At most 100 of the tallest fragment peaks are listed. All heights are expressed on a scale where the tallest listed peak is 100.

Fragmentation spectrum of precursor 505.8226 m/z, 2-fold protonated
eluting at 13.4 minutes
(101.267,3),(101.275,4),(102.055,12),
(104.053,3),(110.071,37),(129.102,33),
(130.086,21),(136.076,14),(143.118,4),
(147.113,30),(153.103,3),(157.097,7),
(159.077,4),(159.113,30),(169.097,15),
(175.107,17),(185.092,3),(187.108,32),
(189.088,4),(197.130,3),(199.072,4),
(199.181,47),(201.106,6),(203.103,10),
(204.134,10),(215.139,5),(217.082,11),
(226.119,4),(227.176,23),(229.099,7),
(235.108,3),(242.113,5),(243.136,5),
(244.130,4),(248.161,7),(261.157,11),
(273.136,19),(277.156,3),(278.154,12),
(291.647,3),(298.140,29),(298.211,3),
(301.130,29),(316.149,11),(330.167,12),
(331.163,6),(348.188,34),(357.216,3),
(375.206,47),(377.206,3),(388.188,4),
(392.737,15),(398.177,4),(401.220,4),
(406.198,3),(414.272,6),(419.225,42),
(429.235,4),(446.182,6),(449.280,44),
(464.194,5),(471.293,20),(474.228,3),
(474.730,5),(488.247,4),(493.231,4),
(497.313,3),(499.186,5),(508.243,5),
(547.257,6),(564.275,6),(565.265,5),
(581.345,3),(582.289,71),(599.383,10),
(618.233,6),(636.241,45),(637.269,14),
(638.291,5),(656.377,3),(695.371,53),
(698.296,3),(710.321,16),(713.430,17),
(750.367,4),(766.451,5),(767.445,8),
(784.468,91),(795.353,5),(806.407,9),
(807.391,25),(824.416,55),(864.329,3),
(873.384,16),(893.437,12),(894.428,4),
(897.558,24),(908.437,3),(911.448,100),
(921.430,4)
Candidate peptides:
  ILANKGPLGK: secure
Calculated mass: 1009.6284 Da | Mass error: +2.2 ppm | Bonds covered: 8 of 9 | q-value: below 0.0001 | Taxon: Cellulophaga lytica | Order taken from the database: P7-L8
What each peak is: 147.113 = y1 | 204.134 = y2 | 414.272 = y4 | 471.293 = y5 | 599.383 = y6 | 713.430 = y7 | 357.216 = y7++ | 784.468 = y8 | 392.737 = y8++ | 897.558 = y9 | 449.280 = y9++ | 227.176 = b2 | 298.211 = b3 | 129.102 = y1-H2O | 130.086 = y1-NH3 | 187.108 = y2-NH3 | 767.445 = y8-NH3 | 199.181 = a2 | 497.313 = precursor-NH3++
Probably mixed in: VSELYASNK, charge 2, m/z 505.76; its peaks: 261.157 = y2 | 316.149 = b3 | 348.188 = y3 | 419.225 = y4 | 429.235 = b4 | 582.289 = y5 | 695.371 = y6 | 750.367 = b7 | 824.416 = y7 | 911.448 = y8

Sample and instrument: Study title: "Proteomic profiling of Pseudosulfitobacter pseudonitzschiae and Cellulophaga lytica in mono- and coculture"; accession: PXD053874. Species listed for the study: Cellulophaga lytica and Pseudosulfitobacter pseudonitzschiae. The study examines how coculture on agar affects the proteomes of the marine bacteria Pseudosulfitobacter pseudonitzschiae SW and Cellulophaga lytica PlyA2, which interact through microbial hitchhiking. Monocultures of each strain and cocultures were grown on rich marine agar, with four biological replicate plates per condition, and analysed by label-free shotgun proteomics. Recorded for this sample: material: cells from agar colonies; medium: RMAR agar (1.2% agar). Protein digestion was performed with trypsin. Run on Orbitrap Exploris 480, fragmented with HCD.